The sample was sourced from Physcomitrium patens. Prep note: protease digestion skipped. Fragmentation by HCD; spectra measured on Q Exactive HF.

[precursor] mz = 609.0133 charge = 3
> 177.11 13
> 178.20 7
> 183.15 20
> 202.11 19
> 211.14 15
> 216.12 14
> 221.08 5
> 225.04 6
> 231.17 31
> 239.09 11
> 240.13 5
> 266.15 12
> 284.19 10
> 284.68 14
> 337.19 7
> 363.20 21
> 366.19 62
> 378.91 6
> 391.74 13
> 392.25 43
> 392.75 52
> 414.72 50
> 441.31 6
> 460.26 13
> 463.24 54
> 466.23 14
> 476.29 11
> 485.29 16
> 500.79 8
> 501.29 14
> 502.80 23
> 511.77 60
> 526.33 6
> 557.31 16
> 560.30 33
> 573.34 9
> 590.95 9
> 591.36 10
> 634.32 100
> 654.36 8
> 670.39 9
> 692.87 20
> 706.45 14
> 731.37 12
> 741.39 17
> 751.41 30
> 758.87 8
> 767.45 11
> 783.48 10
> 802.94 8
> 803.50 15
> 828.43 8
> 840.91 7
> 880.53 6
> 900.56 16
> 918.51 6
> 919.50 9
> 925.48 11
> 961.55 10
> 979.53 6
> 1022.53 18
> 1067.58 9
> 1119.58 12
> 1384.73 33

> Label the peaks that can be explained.
| m/z | ion |
|---|---|
| 231.17 | y(2) |
| 240.13 | int. APA |
| 266.15 | int. PAP |
| 337.19 | int. PAPA |
| 363.20 | int. PAPP |
| 441.31 | y(4) |
| 460.26 | int. PAPPP |
| 466.23 | b(5) |
| 476.29 | int. PPAPI |
| 557.31 | int. PAPPPP |
| 573.34 | int. PPPAPI |
| 634.32 | b(7) |
| 706.45 | y(7) |
| 731.37 | b(8) |
| 803.50 | y(8) |
| 828.43 | b(9) |
| 900.56 | y(9) |
| 925.48 | b(10) |
| 1022.53 | b(11) |
| 1119.58 | b(12) |
| 1384.73 | b(15) |

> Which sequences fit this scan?
APEPAPAPPPPPPPAPIIV
Estimated probability: 98%
Other candidates: none in contention

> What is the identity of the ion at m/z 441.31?
The annotation at m/z 441.31 is y(4), which stands for the last 4 residues (PIIV), charge 1+.